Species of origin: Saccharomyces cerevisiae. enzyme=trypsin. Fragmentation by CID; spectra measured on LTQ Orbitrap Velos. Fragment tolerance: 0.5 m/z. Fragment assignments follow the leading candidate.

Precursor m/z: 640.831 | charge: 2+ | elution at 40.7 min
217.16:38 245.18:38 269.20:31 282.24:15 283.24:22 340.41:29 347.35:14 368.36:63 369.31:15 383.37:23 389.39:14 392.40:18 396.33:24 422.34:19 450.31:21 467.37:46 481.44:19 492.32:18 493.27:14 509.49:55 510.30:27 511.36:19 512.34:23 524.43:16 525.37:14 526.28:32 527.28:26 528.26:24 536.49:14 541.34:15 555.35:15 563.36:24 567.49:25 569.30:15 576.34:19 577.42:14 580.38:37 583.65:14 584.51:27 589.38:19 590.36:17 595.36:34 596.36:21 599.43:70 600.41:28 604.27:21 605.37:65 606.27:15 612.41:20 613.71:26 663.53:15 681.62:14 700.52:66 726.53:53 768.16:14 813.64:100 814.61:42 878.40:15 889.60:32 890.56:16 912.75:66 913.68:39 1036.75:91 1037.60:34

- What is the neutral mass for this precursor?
  Take the m/z, subtract 1.00728, multiply what remains by 2, and you get 1279.647 Da.

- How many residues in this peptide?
  10 residues long.

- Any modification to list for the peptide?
  Modified: yes (a heavy SILAC label on K10).

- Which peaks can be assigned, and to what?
  282.24	y2+ +EK[+6.0201]
383.37	y3+ +T
512.34	y4+ +E
726.53	y6+ +TI
889.60	y7+ +Y
1036.75	y8+ +F
584.51	y9++ +M
245.18	b2+ +LM
392.40	b3+ +F
555.35	b4+ +Y
217.16	a2+
890.56	y7+ M+1
1037.60	y8+ M+1

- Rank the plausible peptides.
  LMFYTIETEK[+6.0201]
Estimated confidence: 0.99